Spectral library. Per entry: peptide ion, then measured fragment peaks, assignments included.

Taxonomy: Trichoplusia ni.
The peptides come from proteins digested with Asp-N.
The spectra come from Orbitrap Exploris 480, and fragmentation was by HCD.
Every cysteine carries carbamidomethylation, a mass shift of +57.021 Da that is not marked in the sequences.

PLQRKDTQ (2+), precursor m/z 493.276
775.406 100 "y6"
183.149 95 "a2"
888.490 76 "y7"
147.077 56 "y1"
738.427 49 "b6"
444.748 39 "y7^2+"
484.765 38 "p-NH3^2+"
130.050 33 "y1-NH3"
248.124 27 "y2"
758.381 27 "y6-NH3"
211.144 26 "b2"
369.716 24 "b6^2+"
420.240 23 "b7^2+"
623.401 17 "b5"
647.349 17 "y5"
839.471 17 "b7"
484.268 17 "p-H2O^2+"
429.244 16
406.245 15
871.468 15 "y7-NH3"
821.461 13 "b7-H2O"
471.267 12
857.483 12
129.102 12
757.395 11 "y6-H2O"
136.076 11
475.757 10
629.339 9 "y5-H2O"
495.305 9 "b4"
411.733 8
360.711 8 "b6-H2O^2+"
528.291 7 "int. QRKD"
742.423 7
411.235 7 "b7-H2O^2+"
231.097 6 "y2-NH3"
491.246 6 "y4"
721.402 6 "b6-NH3"
899.454 5
339.203 5 "b3"
388.206 5 "y6^2+"
ID confidence: high, 99%

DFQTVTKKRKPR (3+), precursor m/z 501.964
557.365 100 "y9^2+"
621.394 89 "y10^2+"
235.108 81 "a2"
612.882 49 "y10-NH3^2+"
506.841 24 "y8^2+"
408.924 21
120.081 20 "imm F"
457.306 16 "y7^2+"
612.389 14 "y10-H2O^2+"
408.595 13
263.103 11 "b2"
548.854 10 "y9-NH3^2+"
604.371 10
699.921 8
451.941 7
175.087 6
603.877 6
548.359 5 "y9-H2O^2+"
402.921 5
217.097 4
496.291 4 "p-NH3^3+"
129.102 4
535.352 4
448.793 4 "y7-NH3^2+"
463.955 4 "y11^3+ M+1"
463.620 4 "y11^3+"
175.119 3 "y1"
406.783 3 "y6^2+"
280.129 3
490.286 3
498.329 3 "y8-NH3^2+"
276.134 3 "int. FQ"
495.961 3 "p-H2O^3+"
173.129 3
400.268 2 "y3"
599.381 2
691.410 2
527.348 2
391.162 2 "b3"
457.950 2
ID confidence: high, 99%